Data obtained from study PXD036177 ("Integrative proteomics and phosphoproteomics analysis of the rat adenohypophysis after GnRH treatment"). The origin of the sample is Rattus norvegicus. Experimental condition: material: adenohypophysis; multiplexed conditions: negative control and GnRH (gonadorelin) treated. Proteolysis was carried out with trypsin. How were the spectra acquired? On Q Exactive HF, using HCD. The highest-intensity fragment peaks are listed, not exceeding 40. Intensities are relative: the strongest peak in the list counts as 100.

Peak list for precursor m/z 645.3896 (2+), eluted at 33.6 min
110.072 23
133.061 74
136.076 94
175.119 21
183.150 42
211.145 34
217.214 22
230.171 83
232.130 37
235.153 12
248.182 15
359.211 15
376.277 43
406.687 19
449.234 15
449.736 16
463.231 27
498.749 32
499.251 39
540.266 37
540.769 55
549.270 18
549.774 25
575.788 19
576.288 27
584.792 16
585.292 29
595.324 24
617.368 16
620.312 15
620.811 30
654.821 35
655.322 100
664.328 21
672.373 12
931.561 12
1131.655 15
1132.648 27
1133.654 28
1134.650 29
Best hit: [TMT6plex]-EALEIEK[TMT6plex]
Certainty: probable
PTMs: a TMT 6/10/11-plex tag on the N-terminus and a TMT 6/10/11-plex tag on K7
Molecular formula: C52[13C]8H102N10[15N]2O18
Calculated mass: 1288.7644 Da
Mass error: +0.2 ppm
Explained intensity: 13%
Bonds covered: 3 of 6
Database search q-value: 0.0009
Organism: Rattus norvegicus
Assignments:
y1 376.277
y6 931.561
b1 359.211
b4 672.373
intact tag 230.171